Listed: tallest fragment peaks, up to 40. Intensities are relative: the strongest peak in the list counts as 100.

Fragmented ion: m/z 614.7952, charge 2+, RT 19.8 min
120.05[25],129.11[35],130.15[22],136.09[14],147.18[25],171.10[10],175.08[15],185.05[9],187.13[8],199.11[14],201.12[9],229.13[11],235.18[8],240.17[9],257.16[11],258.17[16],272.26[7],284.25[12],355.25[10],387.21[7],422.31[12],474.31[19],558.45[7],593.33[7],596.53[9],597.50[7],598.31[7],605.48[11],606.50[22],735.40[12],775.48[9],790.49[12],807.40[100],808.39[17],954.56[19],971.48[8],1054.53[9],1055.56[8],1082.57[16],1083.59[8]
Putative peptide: RSMVMSDFQK, 0.99
Calculated monoisotopic mass: 1227.5740 Da
Backbone bonds with an ion: 5 of 9
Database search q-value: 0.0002
From protein: ATP-dependent zinc metalloprotease FtsH (ftsH, P57462)
Position in protein: 399-408
Order not shown by the fragments: R1-V4, S6-D7
Explained peaks: 807.40 is b7; 129.11 is a1; 147.18 is y1; 120.05 is Imm-F; 474.31 is b4; 954.56 is b8; 808.39 is b7 iso1; 258.17 is y2-NH3; 1082.57 is b9; 422.31 is y3; 605.48 is b5; 257.16 is y2-H2O; 1054.53 is y9-H2O or a9; 1083.59 is b9 iso1

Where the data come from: The sample is from Buchnera aphidicola str. APS (Acyrthosiphon pisum). Sample details: strain: APS (symbiont of Acyrthosiphon pisum); material: Buchnera cells isolated from pea aphids; host: Acyrthosiphon pisum line LSR1, 4th instar. The proteins underwent trypsin digestion. Mass spectrometer: Orbitrap Fusion. The fragment scans are low resolution (about ±0.5 m/z).